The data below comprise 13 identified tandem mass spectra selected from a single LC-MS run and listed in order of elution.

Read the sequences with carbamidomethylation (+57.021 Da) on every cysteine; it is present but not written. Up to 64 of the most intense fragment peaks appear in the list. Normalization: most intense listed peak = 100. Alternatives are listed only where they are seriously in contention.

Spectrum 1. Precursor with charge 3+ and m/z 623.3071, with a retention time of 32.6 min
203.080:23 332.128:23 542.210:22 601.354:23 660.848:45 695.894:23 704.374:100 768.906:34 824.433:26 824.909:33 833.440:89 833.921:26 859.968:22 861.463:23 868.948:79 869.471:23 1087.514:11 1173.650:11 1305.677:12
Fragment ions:
704.374  y12^2
833.440  y14^2
868.948  y15^2
660.848  y11^2
768.906  y13^2
824.909  y14-17^2
824.433  y14-18^2
203.080  b2
332.128  b3
861.463  y7-17
Best hit: MAEESQNTVLTFRGER
Confidence in the match: 0.90
Modified residues: none
Matched intensity: 73%
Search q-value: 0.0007

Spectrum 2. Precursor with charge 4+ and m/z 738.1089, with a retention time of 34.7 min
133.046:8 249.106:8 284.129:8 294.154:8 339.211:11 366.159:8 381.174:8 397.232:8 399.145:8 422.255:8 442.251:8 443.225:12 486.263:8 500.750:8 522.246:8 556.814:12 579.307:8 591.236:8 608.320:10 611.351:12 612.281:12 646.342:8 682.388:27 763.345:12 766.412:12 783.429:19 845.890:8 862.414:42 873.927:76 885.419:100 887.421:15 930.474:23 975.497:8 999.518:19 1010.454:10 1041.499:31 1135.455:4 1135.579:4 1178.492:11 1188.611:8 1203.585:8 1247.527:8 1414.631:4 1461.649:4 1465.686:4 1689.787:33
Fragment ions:
885.419  y8
873.927  y17^2
1689.787  y16
1041.499  y10
682.388  b8
930.474  b10
783.429  b9
443.225  y8^2
611.351  b7
763.345  b16-18^2
766.412  b9-17
1010.454  y19^2
294.154  int. HGV
399.145  int. PEGD
646.342  y12^2
1203.585  b12
133.046  imm C(cam)
284.129  int. GPE
381.174  int. PPGE
Best hit: ASGKPVAATM(+15.99)CIGPEGDLHGVPPGECAVR
Confidence in the match: 0.90
Modified residues: oxidation on M10
Matched intensity: 62%
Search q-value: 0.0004

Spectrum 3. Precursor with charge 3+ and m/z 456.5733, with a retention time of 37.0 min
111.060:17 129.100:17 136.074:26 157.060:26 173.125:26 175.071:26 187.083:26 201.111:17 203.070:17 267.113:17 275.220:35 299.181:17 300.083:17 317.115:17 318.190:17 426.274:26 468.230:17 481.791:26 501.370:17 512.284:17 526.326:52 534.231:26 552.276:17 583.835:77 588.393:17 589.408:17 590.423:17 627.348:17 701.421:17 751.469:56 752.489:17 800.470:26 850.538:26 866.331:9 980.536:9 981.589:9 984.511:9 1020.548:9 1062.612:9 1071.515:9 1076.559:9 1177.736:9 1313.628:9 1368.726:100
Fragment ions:
751.469  y6
136.074  imm Y
175.071  a2
481.791  y8-17^2
850.538  y7
129.100  y1-18
300.083  b3-18
501.370  y4
588.393  y5
203.070  b2
Best hit: DSDAEVYSIIKK
Confidence in the match: 0.90
Modified residues: none
Matched intensity: 25%
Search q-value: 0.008

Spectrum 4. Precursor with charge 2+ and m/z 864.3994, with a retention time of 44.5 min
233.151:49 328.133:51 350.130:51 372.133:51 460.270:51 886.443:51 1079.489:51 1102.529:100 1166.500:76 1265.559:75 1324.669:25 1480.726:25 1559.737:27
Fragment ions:
1166.500  y11
1265.559  y12
350.130  b3
1079.489  y10
Best hit: DSFIVSEGANTM(+15.99)DIGR
Confidence in the match: 0.90
Modified residues: oxidation on M12
Matched intensity: 37%
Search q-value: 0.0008

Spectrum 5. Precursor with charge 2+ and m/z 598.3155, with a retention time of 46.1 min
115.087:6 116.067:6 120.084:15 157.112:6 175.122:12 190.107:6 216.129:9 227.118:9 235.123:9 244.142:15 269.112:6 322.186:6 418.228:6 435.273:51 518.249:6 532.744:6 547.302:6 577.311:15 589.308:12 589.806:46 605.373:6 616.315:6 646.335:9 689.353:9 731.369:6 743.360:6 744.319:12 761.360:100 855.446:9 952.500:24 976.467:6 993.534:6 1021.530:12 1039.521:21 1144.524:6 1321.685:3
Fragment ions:
761.360  b7
435.273  y3
589.806  precursor-17^2
952.500  y8
1039.521  y9
244.142  b2
120.084  imm F
175.122  y1
744.319  b7-17
1021.530  b9
589.308  precursor-18^2
227.118  b2-17
855.446  y7
646.335  b6
157.112  y1-18
322.186  y2
743.360  b7-18
993.534  a9
Best hit: RSPSFADLFR
Confidence in the match: 0.99
Modified residues: none
Matched intensity: 75%
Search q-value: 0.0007

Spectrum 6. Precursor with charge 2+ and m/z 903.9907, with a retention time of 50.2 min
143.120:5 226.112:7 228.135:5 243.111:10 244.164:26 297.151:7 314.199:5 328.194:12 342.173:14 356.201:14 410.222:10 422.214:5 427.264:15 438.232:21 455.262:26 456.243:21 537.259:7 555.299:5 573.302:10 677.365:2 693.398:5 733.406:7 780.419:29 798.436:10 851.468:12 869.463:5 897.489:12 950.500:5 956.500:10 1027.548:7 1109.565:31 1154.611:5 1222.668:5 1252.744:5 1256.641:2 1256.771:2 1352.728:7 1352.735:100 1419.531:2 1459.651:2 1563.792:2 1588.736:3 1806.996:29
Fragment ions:
780.419  y7
244.164  y2
455.262  b5
456.243  y4
438.232  b5-17
427.264  a5
342.173  b4
851.468  y8
573.302  int. PTGFVA
243.111  int. AGN
956.500  b10
733.406  y14^2
1352.728  y13
297.151  int. APQ
537.259  int. PQVPD
1027.548  b11
143.120  a2
228.135  b3
555.299  y5
950.500  y9
1154.611  y11
1563.792  b16
Best hit: VAGNIPTGFVAPQVPDPK
Confidence in the match: 0.99
Modified residues: none
Matched intensity: 49%
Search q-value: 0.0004

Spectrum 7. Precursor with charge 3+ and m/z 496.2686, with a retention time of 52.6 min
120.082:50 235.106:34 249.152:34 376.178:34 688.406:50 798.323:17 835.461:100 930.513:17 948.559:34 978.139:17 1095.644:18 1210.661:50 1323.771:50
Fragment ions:
835.461  y7
120.082  imm F
688.406  y6
1323.771  y11
1210.661  y10
249.152  a2
948.559  y8
1095.644  y9
930.513  y8-18
Best hit: YLDFIFAVKNEK
Confidence in the match: 0.99
Modified residues: none
Matched intensity: 80%
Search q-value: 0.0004

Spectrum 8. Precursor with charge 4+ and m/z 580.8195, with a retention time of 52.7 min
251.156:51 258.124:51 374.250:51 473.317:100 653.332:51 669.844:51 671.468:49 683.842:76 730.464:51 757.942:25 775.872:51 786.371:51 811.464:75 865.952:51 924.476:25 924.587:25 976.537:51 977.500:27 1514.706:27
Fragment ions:
473.317  y5
683.842  b11^2
251.156  int. LH
374.250  y4
775.872  b13^2
865.952  b15-18^2
976.537  b8
671.468  y7
924.476  b16^2
Best hit: TRTFYGLHQDFPSVVVVGLGK
Confidence in the match: 0.90
Modified residues: none
Matched intensity: 54%
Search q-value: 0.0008

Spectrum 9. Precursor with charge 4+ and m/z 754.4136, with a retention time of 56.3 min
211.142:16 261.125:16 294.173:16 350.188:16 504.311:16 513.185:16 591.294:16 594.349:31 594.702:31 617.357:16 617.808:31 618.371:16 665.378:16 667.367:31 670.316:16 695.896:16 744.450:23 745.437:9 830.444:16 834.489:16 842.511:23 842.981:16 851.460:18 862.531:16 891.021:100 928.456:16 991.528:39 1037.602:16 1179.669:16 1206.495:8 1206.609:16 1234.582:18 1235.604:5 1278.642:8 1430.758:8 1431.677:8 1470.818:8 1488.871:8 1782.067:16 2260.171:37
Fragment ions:
891.021  y16^2
991.528  b9
594.349  y16^3
617.808  b11^2
667.367  int. PLVGNW
842.511  y15^2
744.450  y13^2
1234.582  b11
211.142  int. PL
504.311  y8^2
617.357  b5
665.378  y6
695.896  y12^2
1206.609  a11
1470.818  y13-17
1235.604  b11 isotope
Best hit: LRSLFSSAENEPPVPLVGNWRPPQPVK
Confidence in the match: 0.90
Modified residues: none
Matched intensity: 52%
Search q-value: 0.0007

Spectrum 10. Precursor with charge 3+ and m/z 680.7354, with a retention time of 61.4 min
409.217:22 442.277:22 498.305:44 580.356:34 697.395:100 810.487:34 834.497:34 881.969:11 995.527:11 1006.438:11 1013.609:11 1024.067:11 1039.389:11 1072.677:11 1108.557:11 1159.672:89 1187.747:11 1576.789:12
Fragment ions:
697.395  b7
1159.672  y10
498.305  b5
580.356  y10^2
810.487  b8
834.497  y7
Best hit: KQAGLAQIAPDLTLVQFVK
Confidence in the match: 0.90
Modified residues: none
Matched intensity: 68%
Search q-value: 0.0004

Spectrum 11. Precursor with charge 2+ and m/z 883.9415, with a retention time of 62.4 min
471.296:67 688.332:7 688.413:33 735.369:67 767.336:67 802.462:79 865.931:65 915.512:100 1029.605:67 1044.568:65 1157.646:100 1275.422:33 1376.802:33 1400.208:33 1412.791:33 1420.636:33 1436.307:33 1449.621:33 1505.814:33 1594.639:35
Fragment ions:
915.512  y8
1157.646  y10
802.462  y7
1044.568  y9
1505.814  y13
Best hit: NFSTCLELGESLLQR
Confidence in the match: 0.90
Modified residues: only the fixed ones
Matched intensity: 37%
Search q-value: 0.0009

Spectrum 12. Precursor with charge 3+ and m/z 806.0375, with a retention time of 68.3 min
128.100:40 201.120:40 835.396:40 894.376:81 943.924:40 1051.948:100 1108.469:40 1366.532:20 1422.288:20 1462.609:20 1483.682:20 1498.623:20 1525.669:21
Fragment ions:
1051.948  y16^2
894.376  y13^2
201.120  b2
943.924  y14^2
1108.469  y17^2
1525.669  y11
Best hit: SLLDTVDFCDTWERLEECK
Confidence in the match: 0.90
Modified residues: only the fixed ones
Matched intensity: 64%
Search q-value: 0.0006

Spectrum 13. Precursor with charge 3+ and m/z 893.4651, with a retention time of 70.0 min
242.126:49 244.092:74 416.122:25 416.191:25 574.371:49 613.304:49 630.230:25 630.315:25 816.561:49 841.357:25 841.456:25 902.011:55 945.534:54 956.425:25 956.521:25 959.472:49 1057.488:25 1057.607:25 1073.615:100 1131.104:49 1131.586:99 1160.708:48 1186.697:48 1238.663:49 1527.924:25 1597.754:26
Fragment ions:
1073.615  y9
244.092  int. DGA
902.011  y15^2
945.534  y8
574.371  y5
1131.104  y20^2
1238.663  y22^2
1186.697  y10
1527.924  y13
Best hit: AMSQDGASQFQEVILQELELSVKK
Confidence in the match: 0.90
Modified residues: none
Matched intensity: 45%
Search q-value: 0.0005

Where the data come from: Digestion: trypsin.